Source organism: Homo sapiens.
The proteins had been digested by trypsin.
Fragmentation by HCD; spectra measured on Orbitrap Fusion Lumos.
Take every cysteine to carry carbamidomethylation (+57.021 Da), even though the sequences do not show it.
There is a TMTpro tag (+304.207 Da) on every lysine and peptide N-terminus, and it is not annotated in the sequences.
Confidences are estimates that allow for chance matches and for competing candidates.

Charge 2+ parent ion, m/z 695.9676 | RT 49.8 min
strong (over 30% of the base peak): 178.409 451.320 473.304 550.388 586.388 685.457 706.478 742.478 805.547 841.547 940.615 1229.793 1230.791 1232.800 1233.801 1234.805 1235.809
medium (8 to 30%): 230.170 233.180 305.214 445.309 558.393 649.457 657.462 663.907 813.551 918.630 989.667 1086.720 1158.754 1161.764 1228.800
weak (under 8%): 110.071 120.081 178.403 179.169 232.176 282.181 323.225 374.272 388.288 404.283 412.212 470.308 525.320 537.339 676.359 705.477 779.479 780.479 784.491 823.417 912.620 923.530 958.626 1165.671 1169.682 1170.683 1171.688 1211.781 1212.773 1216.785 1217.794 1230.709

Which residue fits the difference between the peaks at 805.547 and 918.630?
Gap 113.083: leucine or isoleucine (L/I), residue mass 113.084.

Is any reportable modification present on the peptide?
None to report.

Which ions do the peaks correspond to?
451.320,y1 +K
550.388,y2 +V
649.457,y3 +V
706.478,y4 +G
805.547,y5 +V
918.630,y6 +L
989.667,y7 +A
473.304,b2 +PA
586.388,b3 +L
685.457,b4 +V
742.478,b5 +G
841.547,b6 +V
940.615,b7 +V
374.272,a1
445.309,a2
558.393,a3
657.462,a4
813.551,a6
912.620,a7
305.214,intact tag

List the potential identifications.
  PALVGVVK [99%]

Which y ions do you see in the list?
y1, y2, y3, y4, y5, y6 and y7.

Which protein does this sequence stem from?
GrpE protein homolog 1, mitochondrial (GRPEL1, Q9HAV7), residues 208 to 215.

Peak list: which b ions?
b2, b3, b4, b5, b6 and b7.

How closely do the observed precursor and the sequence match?
The theoretical value, m/z 695.9675, yields a relative error of +0.1 ppm.